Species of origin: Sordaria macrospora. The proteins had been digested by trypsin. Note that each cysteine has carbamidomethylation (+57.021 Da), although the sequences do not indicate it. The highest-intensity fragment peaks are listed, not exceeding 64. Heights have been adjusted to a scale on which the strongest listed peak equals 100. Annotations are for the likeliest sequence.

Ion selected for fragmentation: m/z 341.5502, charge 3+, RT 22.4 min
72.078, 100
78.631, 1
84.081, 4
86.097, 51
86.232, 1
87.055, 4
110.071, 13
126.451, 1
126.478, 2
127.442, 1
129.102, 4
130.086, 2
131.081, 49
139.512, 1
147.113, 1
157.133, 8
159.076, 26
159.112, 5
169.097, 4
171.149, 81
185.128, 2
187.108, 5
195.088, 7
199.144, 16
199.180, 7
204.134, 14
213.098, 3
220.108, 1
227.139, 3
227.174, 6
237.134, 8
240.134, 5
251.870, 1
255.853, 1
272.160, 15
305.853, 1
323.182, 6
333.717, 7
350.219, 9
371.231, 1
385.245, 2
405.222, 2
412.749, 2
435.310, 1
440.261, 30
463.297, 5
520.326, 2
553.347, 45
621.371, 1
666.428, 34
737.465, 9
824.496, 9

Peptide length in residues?
The peptide has 10 residues.

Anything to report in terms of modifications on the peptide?
None.

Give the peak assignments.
{"a2": 171.149, "Imm-L/I": 86.097, "int SA-CO": 131.081, "y5": 553.347, "y6": 666.428, "y4": 440.261, "int SA": 159.076, "b2": 199.144, "int SAL": 272.160, "y2": 204.134, "Imm-H": 110.071, "y7": 737.465, "y8": 824.496, "int LVH": 350.219, "int AL-CO": 157.133, "int VH": 237.134, "int LL-CO": 199.180, "int HG": 195.088, "y6^2": 333.717, "y3-H2O": 323.182, "int LL": 227.174, "y2-NH3": 187.108, "Imm-K-NH3": 84.081, "y1-H2O": 129.102, "int SALL": 385.245, "int AL": 185.128, "y8^2": 412.749, "y1-NH3": 130.086, "int VSAL": 371.231, "y1": 147.113}

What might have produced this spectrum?
VVSALLVHGK (high, 99%)

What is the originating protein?
Dicer-like protein 1 (SMACR_00946, A0A8S8ZWR3), residues 1507 to 1516.

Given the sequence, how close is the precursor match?
Error +0.3 ppm vs. calculated m/z 341.5501.

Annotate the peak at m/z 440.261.
m/z 440.261 is assigned as y4, that is, the last 4 residues (VHGK), charge 1+.

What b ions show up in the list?
b2.